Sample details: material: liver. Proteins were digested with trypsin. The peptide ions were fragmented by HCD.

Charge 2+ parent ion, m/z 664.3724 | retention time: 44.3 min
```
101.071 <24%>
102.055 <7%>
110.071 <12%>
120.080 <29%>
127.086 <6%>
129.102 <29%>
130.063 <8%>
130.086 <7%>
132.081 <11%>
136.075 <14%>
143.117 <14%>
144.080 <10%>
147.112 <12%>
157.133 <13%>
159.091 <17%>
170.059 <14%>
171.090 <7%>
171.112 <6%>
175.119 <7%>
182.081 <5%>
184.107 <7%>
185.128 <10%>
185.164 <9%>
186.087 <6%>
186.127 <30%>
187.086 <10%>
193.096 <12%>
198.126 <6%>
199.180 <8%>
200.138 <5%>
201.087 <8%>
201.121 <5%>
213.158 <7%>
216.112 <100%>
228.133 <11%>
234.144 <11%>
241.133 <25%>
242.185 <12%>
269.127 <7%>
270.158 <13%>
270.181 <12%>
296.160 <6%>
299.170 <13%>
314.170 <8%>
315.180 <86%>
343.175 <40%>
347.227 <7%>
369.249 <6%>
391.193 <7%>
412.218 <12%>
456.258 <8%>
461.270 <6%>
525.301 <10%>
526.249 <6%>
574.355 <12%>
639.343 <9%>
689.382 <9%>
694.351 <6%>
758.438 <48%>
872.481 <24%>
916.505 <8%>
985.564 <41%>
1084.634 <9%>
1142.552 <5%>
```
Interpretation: [Carbamidomethyl]-WVINPSGGLISK (favoured)
Precursor neutral mass: 1326.730 Da
Fragment ions: [(147.11, "y1 +K"), (234.14, "y2 +S"), (347.23, "y3 +I"), (574.36, "y6 +GGL"), (758.44, "y8 +PS"), (872.48, "y9 +N"), (985.56, "y10 +I"), (1084.63, "y11 +V"), (343.18, "b2 +[Carbamidomethyl]-WV"), (456.26, "b3 +I"), (129.10, "y1-18"), (130.09, "y1-17"), (216.11, "a1"), (315.18, "a2"), (143.12, "GL-28 internal"), (171.11, "GL internal"), (185.16, "VI-28 internal"), (200.14, "IN-28 internal"), (201.12, "IS internal"), (213.16, "VI internal"), (228.13, "IN internal"), (412.22, "INPS internal"), (525.30, "PSGGLI internal"), (159.09, "immonium W")]